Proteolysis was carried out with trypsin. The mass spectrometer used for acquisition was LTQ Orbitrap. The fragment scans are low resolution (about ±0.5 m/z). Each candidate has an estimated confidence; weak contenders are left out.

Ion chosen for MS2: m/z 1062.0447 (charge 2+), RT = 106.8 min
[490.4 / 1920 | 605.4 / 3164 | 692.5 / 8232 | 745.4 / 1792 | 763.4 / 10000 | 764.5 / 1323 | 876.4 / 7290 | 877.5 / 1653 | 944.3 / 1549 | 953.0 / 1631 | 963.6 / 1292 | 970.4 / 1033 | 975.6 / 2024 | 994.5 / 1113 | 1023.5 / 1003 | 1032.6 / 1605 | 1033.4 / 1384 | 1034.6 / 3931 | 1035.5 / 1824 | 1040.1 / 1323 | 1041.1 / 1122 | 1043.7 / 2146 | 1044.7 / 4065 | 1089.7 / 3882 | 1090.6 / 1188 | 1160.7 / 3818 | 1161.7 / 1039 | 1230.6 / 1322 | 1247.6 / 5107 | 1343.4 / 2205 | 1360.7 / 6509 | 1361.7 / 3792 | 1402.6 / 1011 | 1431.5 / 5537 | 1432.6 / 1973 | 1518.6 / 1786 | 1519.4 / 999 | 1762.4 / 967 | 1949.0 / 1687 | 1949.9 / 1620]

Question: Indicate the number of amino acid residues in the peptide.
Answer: It contains 19 residues.

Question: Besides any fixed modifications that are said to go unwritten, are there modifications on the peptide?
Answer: No, none.

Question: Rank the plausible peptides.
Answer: {"FAPIYEEIANVLASDESVR": "99%"}

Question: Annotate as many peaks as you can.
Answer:
- y4, 490.4
- y5, 605.4
- y6, 692.5
- y7-H2O, 745.4
- y7, 763.4
- y7 isotope, 764.5
- y8, 876.4
- y8 isotope, 877.5
- y17-H2O++, 944.3
- y17++, 953.0
- b8, 963.6
- y9, 975.6
- b9, 1034.6
- b9 isotope, 1035.5
- y10, 1089.7
- y10 isotope, 1090.6
- y11, 1160.7
- y11 isotope, 1161.7
- b11-NH3, 1230.6
- b11, 1247.6
- b12, 1360.7
- b12 isotope, 1361.7
- y13, 1402.6
- b13, 1431.5
- b13 isotope, 1432.6
- b14, 1518.6
- b14 isotope, 1519.4
- b18, 1949.0
- b18 isotope, 1949.9

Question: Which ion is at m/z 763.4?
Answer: That peak, m/z 763.4, is y7: the last 7 residues (ASDESVR), charge 1+.

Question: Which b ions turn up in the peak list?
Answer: b8, b9, b11, b12, b13, b14 and b18.

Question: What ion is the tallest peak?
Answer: The identity of the m/z 763.4 peak is y7: the last 7 residues (ASDESVR), charge 1+.